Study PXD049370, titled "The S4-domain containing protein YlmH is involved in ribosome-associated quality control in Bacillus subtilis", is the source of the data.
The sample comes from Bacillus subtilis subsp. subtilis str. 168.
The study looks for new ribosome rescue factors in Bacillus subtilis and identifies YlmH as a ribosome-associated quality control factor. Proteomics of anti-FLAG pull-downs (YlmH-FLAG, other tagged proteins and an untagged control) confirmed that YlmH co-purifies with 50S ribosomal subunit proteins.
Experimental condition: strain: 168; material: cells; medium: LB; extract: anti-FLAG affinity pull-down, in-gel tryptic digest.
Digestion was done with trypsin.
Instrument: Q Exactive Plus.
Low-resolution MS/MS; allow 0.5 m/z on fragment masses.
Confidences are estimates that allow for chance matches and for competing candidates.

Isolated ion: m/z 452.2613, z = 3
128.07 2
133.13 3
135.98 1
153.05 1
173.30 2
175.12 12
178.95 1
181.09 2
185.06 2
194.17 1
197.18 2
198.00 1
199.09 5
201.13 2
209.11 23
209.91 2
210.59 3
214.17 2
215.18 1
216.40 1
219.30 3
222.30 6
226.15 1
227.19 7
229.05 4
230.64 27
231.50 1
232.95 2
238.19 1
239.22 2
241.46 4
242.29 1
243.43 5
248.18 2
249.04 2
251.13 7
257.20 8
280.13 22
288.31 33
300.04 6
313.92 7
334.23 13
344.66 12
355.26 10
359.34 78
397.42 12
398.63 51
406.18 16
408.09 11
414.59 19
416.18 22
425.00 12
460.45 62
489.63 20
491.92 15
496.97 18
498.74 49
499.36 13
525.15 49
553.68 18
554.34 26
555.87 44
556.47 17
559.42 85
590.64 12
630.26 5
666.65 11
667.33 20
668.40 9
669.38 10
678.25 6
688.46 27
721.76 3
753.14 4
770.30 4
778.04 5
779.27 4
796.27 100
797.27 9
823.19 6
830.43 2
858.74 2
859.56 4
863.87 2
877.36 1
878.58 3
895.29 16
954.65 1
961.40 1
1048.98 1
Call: [Acetyl]-ALQAAGLEVTAIR
Probability: 0.80
Close rivals: -
Neutral mass: 1353.762 Da
Fragment annotation:
175.12	y1
199.09	a2
209.11	b2-H2O
227.19	b2
230.64	y4 2+
280.13	y5 2+
288.31	y2
334.23	b7 2+
344.66	y6 2+
355.26	b3
359.34	y3
398.63	b8 2+
460.45	y4
491.92	y10-H2O 2+
498.74	b10 2+
554.34	b6
555.87	y11-H2O 2+
559.42	y5
667.33	b7
668.40	b7 isotope
688.46	y6
796.27	b8
797.27	b8 isotope
858.74	y8